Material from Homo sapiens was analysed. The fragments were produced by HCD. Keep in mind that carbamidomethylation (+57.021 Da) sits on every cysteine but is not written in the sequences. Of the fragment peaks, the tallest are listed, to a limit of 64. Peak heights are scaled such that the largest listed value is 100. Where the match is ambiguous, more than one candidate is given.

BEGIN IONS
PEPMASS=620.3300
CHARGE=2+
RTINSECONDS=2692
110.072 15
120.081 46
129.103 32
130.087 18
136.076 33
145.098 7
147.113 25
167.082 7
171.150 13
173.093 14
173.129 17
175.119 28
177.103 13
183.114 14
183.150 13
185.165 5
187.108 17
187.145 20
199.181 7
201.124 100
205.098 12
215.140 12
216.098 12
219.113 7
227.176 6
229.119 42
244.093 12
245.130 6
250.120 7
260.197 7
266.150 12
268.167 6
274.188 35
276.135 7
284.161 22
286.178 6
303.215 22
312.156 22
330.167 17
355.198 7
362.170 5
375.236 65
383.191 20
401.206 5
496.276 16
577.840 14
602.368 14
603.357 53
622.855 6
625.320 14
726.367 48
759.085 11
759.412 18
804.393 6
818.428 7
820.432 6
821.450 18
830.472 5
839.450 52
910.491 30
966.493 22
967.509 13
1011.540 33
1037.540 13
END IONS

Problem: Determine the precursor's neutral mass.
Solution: 1238.645 Da [(m/z − 1.00728) × 2].

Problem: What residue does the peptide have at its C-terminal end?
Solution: Lysine, i.e. K.

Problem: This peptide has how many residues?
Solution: The peptide has 11 residues.

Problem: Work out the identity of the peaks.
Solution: {"147.113": "y1", "496.276": "y4", "625.320": "y5", "726.367": "y6", "839.450": "y7", "910.491": "y8", "1011.540": "y9", "229.119": "b2", "330.167": "b3", "401.206": "b4", "129.103": "y1-H2O", "130.087": "y1-NH3", "821.450": "y7-H2O", "312.156": "b3-H2O", "383.191": "b4-H2O", "201.124": "a2", "145.098": "int TA-CO", "173.093": "int TA", "187.145": "int LT-CO", "215.140": "int LT", "268.167": "int LTA-H2O", "286.178": "int LTA", "136.076": "immonium Y"}

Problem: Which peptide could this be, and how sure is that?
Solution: DLTALTESYVK [very high]